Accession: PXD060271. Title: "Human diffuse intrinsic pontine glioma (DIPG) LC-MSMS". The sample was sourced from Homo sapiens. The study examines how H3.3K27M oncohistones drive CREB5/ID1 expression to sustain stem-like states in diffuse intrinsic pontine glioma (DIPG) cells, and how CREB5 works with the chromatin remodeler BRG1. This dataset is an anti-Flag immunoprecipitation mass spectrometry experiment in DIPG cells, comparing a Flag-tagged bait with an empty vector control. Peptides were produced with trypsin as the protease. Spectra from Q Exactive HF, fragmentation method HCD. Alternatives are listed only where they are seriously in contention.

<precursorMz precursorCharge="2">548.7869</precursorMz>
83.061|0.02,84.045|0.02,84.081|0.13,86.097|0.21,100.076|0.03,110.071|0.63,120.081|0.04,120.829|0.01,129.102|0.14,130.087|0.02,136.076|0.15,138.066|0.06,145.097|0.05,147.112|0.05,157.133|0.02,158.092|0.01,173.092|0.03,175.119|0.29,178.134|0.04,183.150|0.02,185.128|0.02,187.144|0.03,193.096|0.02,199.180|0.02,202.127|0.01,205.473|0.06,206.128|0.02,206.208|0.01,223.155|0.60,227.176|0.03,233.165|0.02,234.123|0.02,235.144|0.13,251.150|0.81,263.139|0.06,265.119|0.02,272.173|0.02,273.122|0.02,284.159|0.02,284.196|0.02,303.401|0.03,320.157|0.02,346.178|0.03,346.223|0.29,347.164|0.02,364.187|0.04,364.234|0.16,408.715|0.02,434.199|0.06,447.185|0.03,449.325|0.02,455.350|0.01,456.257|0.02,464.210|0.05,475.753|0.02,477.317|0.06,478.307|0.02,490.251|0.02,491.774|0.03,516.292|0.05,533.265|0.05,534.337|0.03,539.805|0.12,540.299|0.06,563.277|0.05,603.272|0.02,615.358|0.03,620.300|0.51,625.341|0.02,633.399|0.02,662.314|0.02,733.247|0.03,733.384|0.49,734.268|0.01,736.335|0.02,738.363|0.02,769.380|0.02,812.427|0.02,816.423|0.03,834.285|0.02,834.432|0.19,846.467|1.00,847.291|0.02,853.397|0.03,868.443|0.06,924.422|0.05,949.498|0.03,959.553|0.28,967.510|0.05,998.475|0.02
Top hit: VYTLSVSGDR [near certain]
Theoretical neutral mass: 1095.5560 Da; Matched intensity: 29%; Bonds covered: 7 of 9; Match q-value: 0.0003; Taxon: Homo sapiens; Precursor neutral mass: 1095.559 Da; Order not shown by the fragments: V1-Y2, G8-D9
Ions assigned: 175.119 -> y1 | 347.164 -> y3 | 434.199 -> y4 | 533.265 -> y5 | 620.300 -> y6 | 733.384 -> y7 | 834.432 -> y8 | 263.139 -> b2 | 364.187 -> b3 | 158.092 -> y1-NH3 | 273.122 -> y2-NH3 | 603.272 -> y6-NH3 | 816.423 -> y8-H2O | 408.715 -> y8-H2O++ | 490.251 -> y9-H2O++ | 346.178 -> b3-H2O | 235.144 -> a2 | 86.097 -> Imm-L/I | 136.076 -> Imm-Y